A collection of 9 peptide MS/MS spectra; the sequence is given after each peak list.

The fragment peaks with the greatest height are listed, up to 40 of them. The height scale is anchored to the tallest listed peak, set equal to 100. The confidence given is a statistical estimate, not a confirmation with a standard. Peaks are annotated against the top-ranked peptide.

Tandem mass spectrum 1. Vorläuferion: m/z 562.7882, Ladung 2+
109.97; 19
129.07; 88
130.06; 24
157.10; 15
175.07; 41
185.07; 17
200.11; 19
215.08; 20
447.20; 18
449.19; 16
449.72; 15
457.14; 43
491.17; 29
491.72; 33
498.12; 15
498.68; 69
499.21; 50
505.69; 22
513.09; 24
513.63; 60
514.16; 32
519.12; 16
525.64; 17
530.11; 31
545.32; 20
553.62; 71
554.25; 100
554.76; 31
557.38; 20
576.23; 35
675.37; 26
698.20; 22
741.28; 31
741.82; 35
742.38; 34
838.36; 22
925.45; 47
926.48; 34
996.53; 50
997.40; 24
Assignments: parent-18^2 554.25, y9^2 498.68, y9 996.53, y8 925.45, y1 175.07, y5 576.23, y8 M+1 926.48, y6 675.37, y9 M+1 997.40, y7 838.36, y2-17 215.08, b2 200.11, y4 447.20, y1-18 157.10
Plausible peptides:
#1 KASYVEQSGR (confidence 99%)
Monoisotopic mass: 1123.5622 Da
Error: -0.3 ppm

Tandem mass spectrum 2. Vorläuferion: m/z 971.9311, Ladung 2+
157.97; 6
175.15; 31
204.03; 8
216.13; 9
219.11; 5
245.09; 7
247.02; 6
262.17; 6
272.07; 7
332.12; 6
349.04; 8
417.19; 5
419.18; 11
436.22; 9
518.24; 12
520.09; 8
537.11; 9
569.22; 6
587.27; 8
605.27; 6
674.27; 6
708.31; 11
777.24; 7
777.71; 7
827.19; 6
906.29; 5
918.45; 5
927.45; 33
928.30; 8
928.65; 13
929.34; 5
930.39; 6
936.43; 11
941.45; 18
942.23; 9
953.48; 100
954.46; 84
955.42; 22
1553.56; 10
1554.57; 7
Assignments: y1 or b2 175.15, y13 1553.56, y4-18 520.09, y13 M+1 1554.57, y13^2 777.24, b3-17 245.09, b3 262.17, y6 827.19
Plausible peptides:
#1 SSSKPSNNAKDEC(+57.02)SEFR (confidence 90%)
Monoisotopic mass: 1941.8487 Da
Error: -0.5 ppm

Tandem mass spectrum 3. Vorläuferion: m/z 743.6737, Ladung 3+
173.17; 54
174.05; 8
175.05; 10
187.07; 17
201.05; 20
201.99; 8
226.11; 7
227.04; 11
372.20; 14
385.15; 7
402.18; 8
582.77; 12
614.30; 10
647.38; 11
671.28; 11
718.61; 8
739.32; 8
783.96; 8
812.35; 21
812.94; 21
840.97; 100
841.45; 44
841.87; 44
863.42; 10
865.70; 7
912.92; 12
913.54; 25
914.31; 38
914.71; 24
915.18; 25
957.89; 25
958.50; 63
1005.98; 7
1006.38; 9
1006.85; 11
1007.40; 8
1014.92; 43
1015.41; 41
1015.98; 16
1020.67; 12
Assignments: y17^2 840.97, a2 173.17, y20^2 1014.92, y18^2 914.31, y19^2 957.89, y16^2 812.35, b2 201.05, y10 1020.67, y12^2 582.77, y13^2 647.38, y1 175.05, b4 402.18, y15^2 783.96, y20-18^2 1005.98, b4-17 385.15
Plausible peptides:
#1 SLNSFGGC(+57.02)LEGSRGSTWGSGGR (confidence 90%)
Monoisotopic mass: 2228.0029 Da
Error: -1.6 ppm

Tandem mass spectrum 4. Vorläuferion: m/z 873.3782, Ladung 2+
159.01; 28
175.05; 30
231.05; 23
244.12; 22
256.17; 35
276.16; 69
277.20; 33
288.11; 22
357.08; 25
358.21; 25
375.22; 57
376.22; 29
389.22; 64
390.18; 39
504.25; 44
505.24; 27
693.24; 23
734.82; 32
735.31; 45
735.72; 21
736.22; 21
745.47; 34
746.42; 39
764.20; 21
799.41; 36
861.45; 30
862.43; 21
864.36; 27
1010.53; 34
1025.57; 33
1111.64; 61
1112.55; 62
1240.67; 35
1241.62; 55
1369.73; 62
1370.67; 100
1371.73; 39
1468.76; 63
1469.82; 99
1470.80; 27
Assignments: b3 389.22, parent-18^2 864.36, y7 693.24, b2 288.11, y8 764.20
Plausible peptides:
#1 WTTEDTFTASSEGDAK (confidence 90%)
Monoisotopic mass: 1744.7428 Da
Error: -0.5 ppm

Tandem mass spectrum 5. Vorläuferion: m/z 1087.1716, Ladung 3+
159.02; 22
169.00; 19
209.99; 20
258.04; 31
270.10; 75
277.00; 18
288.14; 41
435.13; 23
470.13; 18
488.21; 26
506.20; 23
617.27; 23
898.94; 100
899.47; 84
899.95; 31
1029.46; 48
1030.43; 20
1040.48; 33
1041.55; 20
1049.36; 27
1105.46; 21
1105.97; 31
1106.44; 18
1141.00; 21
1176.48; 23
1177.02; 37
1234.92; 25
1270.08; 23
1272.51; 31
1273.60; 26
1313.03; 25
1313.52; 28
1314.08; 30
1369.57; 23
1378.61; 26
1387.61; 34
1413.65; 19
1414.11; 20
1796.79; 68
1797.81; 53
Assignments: y16^2 898.94, b3-18 270.10, y16 1796.79, y16 M+1 1797.81, y8 1029.46, b3 288.14, y22^2 1177.02, y12 1387.61, y11 1272.51, y20^2 1105.97, y25^2 1313.52, y19^2 or b22-18^2 1049.36, y11 M+1 1273.60, b5-18 488.21, y24^2 1270.08, b5 506.20, y12-18 1369.57, b4 435.13, b6-18 617.27, b2 159.02, y21^2 1141.00, y8 M+1 1030.43, y27^2 1413.65
Plausible peptides:
#1 GTEFAESADAALQGDPALQDAGDSSRKEYFI (confidence 90%)
Monoisotopic mass: 3258.4953 Da
Error: -0.7 ppm

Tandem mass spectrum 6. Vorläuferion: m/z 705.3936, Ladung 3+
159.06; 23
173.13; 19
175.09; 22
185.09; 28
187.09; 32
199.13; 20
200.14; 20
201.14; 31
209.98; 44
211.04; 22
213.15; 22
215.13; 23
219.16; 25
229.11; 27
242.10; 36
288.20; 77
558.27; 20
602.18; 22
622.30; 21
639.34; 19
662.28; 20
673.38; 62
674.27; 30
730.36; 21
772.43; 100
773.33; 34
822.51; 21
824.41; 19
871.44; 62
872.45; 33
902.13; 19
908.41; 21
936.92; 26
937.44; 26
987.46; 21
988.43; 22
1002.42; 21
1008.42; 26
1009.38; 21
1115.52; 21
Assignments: y7 772.43, y2 288.20, y8 871.44, y6 673.38, b2 242.10, y7 M+1 773.33, y8 M+1 872.45, y6 M+1 674.27, y16^2 937.44, y5 602.18, y1 175.09, b8 987.46, b9 1115.52, b10^2 622.30, b9^2 558.27, b7 824.41
Plausible peptides:
#1 LQALRELYQQVVAQADLR (confidence 99%)
Monoisotopic mass: 2113.1644 Da
Error: -2.6 ppm

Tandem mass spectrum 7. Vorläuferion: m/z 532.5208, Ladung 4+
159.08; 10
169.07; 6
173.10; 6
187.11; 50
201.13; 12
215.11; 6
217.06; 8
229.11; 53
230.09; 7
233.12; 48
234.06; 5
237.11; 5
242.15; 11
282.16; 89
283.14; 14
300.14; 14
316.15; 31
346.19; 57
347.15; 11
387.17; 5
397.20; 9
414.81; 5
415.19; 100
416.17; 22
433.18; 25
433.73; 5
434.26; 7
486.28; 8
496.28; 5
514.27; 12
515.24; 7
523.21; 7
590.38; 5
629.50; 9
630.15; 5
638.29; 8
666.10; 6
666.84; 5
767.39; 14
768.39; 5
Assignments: y6 767.39, b2 242.15, y16^3 629.50, y5 638.29, y4 523.21, y6 M+1 768.39, y7^2 433.73
Plausible peptides:
#1 LQSELKTMQDSVEDFKTK (confidence 90%)
Monoisotopic mass: 2126.0565 Da
Error: -1.1 ppm

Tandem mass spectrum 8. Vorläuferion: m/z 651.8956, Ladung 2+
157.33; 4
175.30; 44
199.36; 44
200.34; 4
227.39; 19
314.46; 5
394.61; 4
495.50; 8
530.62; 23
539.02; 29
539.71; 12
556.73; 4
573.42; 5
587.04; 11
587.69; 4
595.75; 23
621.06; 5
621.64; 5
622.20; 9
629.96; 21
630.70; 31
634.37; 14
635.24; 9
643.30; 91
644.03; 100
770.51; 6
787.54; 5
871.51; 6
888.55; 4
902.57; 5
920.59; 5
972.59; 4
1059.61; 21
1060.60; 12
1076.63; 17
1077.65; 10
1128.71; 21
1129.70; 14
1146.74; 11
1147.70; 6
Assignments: parent-18^2 643.30, a2 199.36, y1 175.30, y9^2 539.02, y10^2 595.75, y9-17 1059.61, b10 1128.71, b2 227.39, y9 1076.63, b10 M+1 1129.70, y9-17 M+1 1060.60, y9 M+1 1077.65, y8^2 495.50, y6-17 770.51, y7-17 871.51, y6 787.54, y4 573.42, y7 888.55, y6^2 394.61, y1-18 157.33
Plausible peptides:
#1 IISTTTLNKRR (confidence 99%)
Monoisotopic mass: 1301.7779 Da
Error: -1.0 ppm

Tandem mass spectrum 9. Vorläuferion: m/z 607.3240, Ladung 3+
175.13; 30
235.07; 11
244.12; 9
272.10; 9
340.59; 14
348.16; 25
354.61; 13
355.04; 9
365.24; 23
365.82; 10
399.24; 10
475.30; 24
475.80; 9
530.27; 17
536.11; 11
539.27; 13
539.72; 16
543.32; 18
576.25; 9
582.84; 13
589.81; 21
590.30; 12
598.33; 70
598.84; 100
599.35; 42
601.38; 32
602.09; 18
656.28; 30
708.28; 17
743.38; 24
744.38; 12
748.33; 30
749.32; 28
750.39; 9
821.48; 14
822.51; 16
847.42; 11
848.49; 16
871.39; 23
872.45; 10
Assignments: parent-18^3 601.38, y6 656.28, y1 175.13, b7^2 475.30, y7 743.38, y8 871.39, b5 708.28, b8-18^2 530.27, b6 821.48, b9^2 582.84, b8^2 539.27, y7 M+1 744.38, y8 M+1 872.45
Plausible peptides:
#1 IRDWHLKQSPASPER (confidence 90%)
Monoisotopic mass: 1818.9489 Da
Error: +0.7 ppm

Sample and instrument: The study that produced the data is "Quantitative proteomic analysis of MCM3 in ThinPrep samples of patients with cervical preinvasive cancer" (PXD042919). Sample from Homo sapiens. enzyme=trypsin. Fragment masses are of low resolution, good to about 0.5 m/z.